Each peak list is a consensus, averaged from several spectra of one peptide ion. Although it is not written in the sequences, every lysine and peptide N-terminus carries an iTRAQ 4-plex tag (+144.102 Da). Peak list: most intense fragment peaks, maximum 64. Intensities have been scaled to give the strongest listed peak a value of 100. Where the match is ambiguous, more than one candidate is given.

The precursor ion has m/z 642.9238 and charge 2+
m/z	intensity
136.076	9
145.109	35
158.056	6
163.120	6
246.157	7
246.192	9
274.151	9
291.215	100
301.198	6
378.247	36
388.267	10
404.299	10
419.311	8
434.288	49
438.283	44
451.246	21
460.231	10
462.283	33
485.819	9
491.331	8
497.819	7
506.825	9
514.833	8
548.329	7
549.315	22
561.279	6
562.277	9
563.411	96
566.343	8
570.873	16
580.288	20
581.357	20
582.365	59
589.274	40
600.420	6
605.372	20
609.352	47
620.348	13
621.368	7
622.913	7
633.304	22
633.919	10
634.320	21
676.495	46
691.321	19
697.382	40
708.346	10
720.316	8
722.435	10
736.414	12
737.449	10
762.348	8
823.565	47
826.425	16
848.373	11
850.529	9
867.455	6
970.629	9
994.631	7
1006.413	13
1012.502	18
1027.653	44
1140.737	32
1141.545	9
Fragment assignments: intact tag 145.109; y1 291.215; a3 434.288; b3 462.283; y5^2 485.819; b6^2 497.819; y2 563.411; a4 581.357; b4 609.352; precursor-18^2 633.919; y3 676.495; b5 722.435; y4 823.565; y5 970.629; b6 994.631; y6 1027.653
Shortlist:
- LGFFIKK - almost certain, 99%
PTMs: only the fixed ones
Elemental formula: C56[13C]9H105N12[15N]3O11
Theoretical neutral mass: 1283.8331 Da
Bonds covered: 6 of 6
Stretches of unproven order: none

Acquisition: The origin of the sample is Plasmodium falciparum. The experiment used HCD for fragmentation.